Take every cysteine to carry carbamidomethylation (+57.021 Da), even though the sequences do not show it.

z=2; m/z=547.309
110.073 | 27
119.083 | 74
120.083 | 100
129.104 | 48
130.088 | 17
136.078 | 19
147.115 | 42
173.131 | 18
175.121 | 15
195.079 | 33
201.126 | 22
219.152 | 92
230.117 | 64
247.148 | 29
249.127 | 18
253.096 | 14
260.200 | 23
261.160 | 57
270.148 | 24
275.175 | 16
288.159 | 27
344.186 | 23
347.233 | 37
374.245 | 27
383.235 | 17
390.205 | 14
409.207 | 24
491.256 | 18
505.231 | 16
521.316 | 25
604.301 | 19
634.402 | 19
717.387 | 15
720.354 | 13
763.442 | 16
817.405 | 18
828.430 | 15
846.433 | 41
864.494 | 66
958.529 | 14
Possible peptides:
#1 TQTELFINK: 0.90
Molecular formula: C49H80N12O16
Theoretical neutral mass: 1092.5815 Da
Share of listed intensity explained: 43%
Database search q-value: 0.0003
Precursor neutral mass: 1092.603 Da
Fragment annotation: 120.083 (Imm-F); 129.104 (y1-H2O); 130.088 (y1-NH3); 147.115 (y1); 230.117 (b2); 261.160 (y2); 344.186 (int TEL); 374.245 (y3); 491.256 (int TELF); 521.316 (y4); 634.402 (y5); 763.442 (y6); 864.494 (y7)
Looks chimeric with: FVELVDDQK [z=2] - 247.148 (b2); 275.175 (y2); 390.205 (y3); 505.231 (y4); 604.301 (y5); 717.387 (y6); 846.433 (y7)

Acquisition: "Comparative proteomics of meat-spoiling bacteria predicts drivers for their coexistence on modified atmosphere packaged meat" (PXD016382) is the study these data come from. The sample: material: bacterial cells; medium: meat simulation medium; time: exponential growth phase. The digesting enzyme was trypsin. Instrument: Q Exactive HF-X; fragmentation: HCD.